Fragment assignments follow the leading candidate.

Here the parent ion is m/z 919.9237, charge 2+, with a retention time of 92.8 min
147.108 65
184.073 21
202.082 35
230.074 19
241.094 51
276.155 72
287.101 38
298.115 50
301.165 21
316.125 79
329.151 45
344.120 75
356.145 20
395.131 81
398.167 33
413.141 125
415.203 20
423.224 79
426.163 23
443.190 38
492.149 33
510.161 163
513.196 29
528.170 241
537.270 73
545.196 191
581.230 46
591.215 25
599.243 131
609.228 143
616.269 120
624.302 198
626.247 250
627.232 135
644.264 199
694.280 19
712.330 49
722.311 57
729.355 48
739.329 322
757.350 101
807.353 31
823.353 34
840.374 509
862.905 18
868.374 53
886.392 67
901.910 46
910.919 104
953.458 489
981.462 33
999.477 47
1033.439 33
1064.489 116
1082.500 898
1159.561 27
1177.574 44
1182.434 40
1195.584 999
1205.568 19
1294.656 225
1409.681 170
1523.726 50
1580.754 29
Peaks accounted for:
ion	m/z
b3-H2O	184.073
b3	202.082
b4-H2O	241.094
y2	276.155
int GND	287.101
b5-H2O	298.115
b5	316.125
int GGND	344.120
b6-NH3	413.141
y3	423.224
b7-NH3	528.170
y4	537.270
b7	545.196
a8	616.269
y5	624.302
b8-NH3	627.232
b8	644.264
a9	729.355
y6	739.329
b9	757.350
y7-NH3	823.353
y7	840.374
y16++	862.905
b10-H2O	868.374
b10	886.392
p-H2O++	910.919
y8	953.458
b11-H2O	981.462
b11	999.477
y9-H2O	1064.489
y9	1082.500
y10-H2O	1177.574
y10	1195.584
y11	1294.656
y12	1409.681
y13	1523.726
y14	1580.754
Likeliest peptide: GGSGGNDVIELTDSNFEK - 99%
Theoretical neutral mass: 1837.8330 Da | Error: -0.1 ppm | Backbone bonds with an ion: 15 of 17 | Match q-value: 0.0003 | Organism: Heligmosomoides polygyrus | Neutral mass: 1837.833 Da | Stretches of unproven order: E17-K18

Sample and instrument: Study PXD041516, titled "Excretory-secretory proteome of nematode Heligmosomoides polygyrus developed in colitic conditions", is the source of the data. Biological source: Heligmosomoides polygyrus bakeri. The sample: material: excretory-secretory products; time: L4 stage (6 days post infection). Enzyme used for proteolysis: trypsin. The spectra were recorded on LTQ Orbitrap Elite.